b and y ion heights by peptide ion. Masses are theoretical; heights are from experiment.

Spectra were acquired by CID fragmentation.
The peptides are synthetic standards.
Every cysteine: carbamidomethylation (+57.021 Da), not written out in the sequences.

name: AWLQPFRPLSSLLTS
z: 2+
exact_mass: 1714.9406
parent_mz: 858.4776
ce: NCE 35
MZ: [258.124,320.182,371.208,433.266,450.248,487.287,499.266,520.298,555.316,596.319,598.832,607.330,609.348,642.348,673.377,698.890,729.919,743.388,755.432,805.956,817.467,822.959,899.489,973.568,996.541,1109.625,1120.636,1196.657,1217.689,1283.690,1345.747,1396.774,1458.832,1509.858]
relInt: [6,1,8,1,1,1,7,1,1,1,1,2,1,6,4,19,8,5,90,100,14,1,24,7,1,16,2,7,52,5,6,14,2,7]
ann: ["b2","y3","b3","y4","b7++","y9++","b4","y5","b9++","b5","b10++","y6","y11++","b11++","y12++","b12++","y13++","b6","b13++","b14++","y8","y14++","b7","y9","b8","b9","y10","b10","y11","b11","y12","b12","y13","b13"]

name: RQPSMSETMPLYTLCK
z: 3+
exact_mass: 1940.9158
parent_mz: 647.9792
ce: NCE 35
MZ: [235.130,261.141,285.167,307.143,344.166,382.220,408.687,420.228,447.741,459.211,469.252,513.262,521.275,524.731,563.785,573.258,600.292,628.307,629.800,671.823,684.339,687.324,711.331,737.343,761.855,797.423,816.367,818.397,829.385,893.415,894.475,898.412,917.415,1025.516,1048.455,1126.563,1145.508,1258.592]
relInt: [1,2,2,3,1,1,1,4,60,16,3,6,10,68,6,10,5,16,31,1,12,2,16,1,7,4,4,7,1,2,100,11,10,4,19,1,1,1]
ann: ["b4++","y4++","b2","y2","b6++","b3","b7++","y3","y7++","b8++","b4","y8++","y4","b9++","y9++","b10++","b5","y10++","b11++","y11++","y5","b6","b12++","y12++","b13++","y6","b7","b14++","y14++","y15++","y7","b15++","b8","y8","b9","y9","b10","b11"]

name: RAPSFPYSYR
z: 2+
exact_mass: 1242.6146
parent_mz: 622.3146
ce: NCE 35
MZ: [175.119,228.146,280.153,325.198,328.679,338.182,343.169,412.230,416.703,425.214,453.727,460.219,508.745,535.259,544.264,559.299,588.278,656.352,685.330,819.415,832.399,906.447,919.431,1016.484,1069.510,1087.521]
relInt: [3,10,1,1,5,6,3,7,3,4,2,1,16,3,3,54,5,3,31,41,16,39,10,100,49,75]
ann: ["y1","b2","b5++","b3","b6++","y2","y5++","b4","y6++","y3","b8++","y7++","y8++","b9++","y9++","b5","y4","b6","y5","b7","y6","b8","y7","y8","b9","y9"]

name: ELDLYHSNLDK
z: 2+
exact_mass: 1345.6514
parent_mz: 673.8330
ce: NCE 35
MZ: [243.134,262.140,288.653,357.182,358.161,375.224,386.187,429.703,438.714,471.245,486.725,489.267,495.256,543.267,552.770,576.299,600.780,609.312,634.308,713.358,771.367,858.399,876.421,972.442,989.505,1085.526,1104.532,1200.553]
relInt: [3,8,1,5,14,5,1,1,6,6,2,11,25,3,66,55,3,29,12,100,24,13,90,4,27,11,32,25]
ann: ["b2","y2","y5++","y6++","b3","y3","b6++","b7++","y7++","b4","b8++","y4","y8++","b9++","y9++","y5","b10++","y10++","b5","y6","b6","b7","y7","b8","y8","b9","y9","b10"]

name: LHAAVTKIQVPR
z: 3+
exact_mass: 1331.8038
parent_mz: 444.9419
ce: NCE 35
MZ: [175.119,186.124,197.116,250.153,251.150,272.172,297.174,306.695,322.187,361.221,370.742,371.240,393.224,417.763,421.266,470.801,492.293,499.299,506.319,531.327,541.838,579.853,593.341,610.367,612.383,721.436,740.478,834.520,841.525,940.594,1011.631]
relInt: [1,1,1,1,31,2,1,4,7,1,1,4,1,3,5,5,2,8,19,1,100,1,2,2,6,2,1,1,1,1,1]
ann: ["y1","y3++","b4++","y4++","b2","y2","b6++","y5++","b3","b7++","y6++","y3","b4","b8++","y7++","y8++","b5","y4","y9++","b10++","y10++","b11++","b6","y11++","y5","b7","y6","b8","y7","y8","y9"]

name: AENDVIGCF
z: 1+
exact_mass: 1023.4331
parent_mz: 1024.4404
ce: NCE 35
MZ: [315.130,326.117,383.138,430.157,496.222,529.225,595.291,642.309,699.331,710.318,824.361,859.361,953.403]
relInt: [1,4,5,15,38,29,8,75,19,4,27,100,1]
ann: ["b3","y2","y3","b4","y4","b5","y5","b6","b7","y6","y7","b8","y8"]

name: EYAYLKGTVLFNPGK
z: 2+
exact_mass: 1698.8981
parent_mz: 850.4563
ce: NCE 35
MZ: [293.113,301.187,364.150,413.211,415.230,438.253,463.735,513.269,527.214,530.811,562.298,587.353,640.298,643.345,668.885,675.382,700.366,704.403,768.393,774.451,777.404,785.935,825.414,875.499,926.462,932.520,1025.530,1060.615,1138.614,1173.699,1285.683,1336.762,1399.726,1407.799,1496.778,1553.800]
relInt: [4,30,9,1,15,2,1,1,9,6,29,7,16,2,26,21,2,49,5,12,2,29,8,14,6,100,11,51,7,28,12,7,28,4,1,5]
ann: ["b2","y3","b3","b7++","y4","y8++","b8++","b9++","b4","y10++","y5","y11++","b5","b11++","y12++","y6","b12++","y13++","b6","y7","b14++","y14++","b7","y8","b8","y9","b9","y10","b10","y11","b11","y12","b12","y13","b13","b14"]

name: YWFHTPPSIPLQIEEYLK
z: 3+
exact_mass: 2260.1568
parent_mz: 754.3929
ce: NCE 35
MZ: [260.197,317.642,341.176,350.150,368.166,416.692,423.260,461.748,465.219,497.218,508.735,518.290,552.303,565.277,566.816,613.803,623.358,634.277,666.874,670.345,681.345,715.401,734.375,735.325,763.927,794.429,814.451,832.378,855.438,882.980,919.959,922.488,929.430,956.514,1001.491,1016.462,1035.572,1049.554,1058.033,1129.547,1132.625,1245.709,1332.741,1339.683,1526.846]
relInt: [1,1,2,1,1,1,3,1,1,1,4,1,7,13,100,7,7,1,1,8,12,1,14,5,3,14,1,1,4,1,3,15,1,4,3,7,5,10,9,55,41,1,1,1,1]
ann: ["y2","b4++","y5++","b2","b5++","b6++","y3","y7++","b7++","b3","b8++","y8++","y4","b9++","y9++","b10++","y10++","b4","y11++","b11++","y5","y12++","b12++","b5","y13++","y6","y14++","b6","b14++","y15++","b15++","y7","b7","y16++","b16++","b8","y8","y17++","b17++","b9","y9","y10","y11","b11","y13"]

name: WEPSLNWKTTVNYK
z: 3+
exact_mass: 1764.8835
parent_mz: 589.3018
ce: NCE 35
MZ: [262.147,310.176,316.129,363.195,413.182,424.219,427.243,500.214,520.282,521.261,523.287,577.304,613.298,622.309,624.335,633.846,671.843,677.362,725.383,725.888,727.341,728.865,790.409,810.396,853.478,913.420,1039.557,1041.515,1243.611]
relInt: [2,1,13,1,1,1,9,1,1,1,8,10,1,12,1,1,1,3,1,100,26,1,2,3,12,2,1,1,1]
ann: ["y4++","y2","b2","y6++","b3","y3","y7++","b4","y8++","b8++","y4","y9++","b5","b10++","y5","y10++","b11++","y11++","y6","y12++","b6","b12++","y13++","b13++","y7","b7","y8","b8","b10"]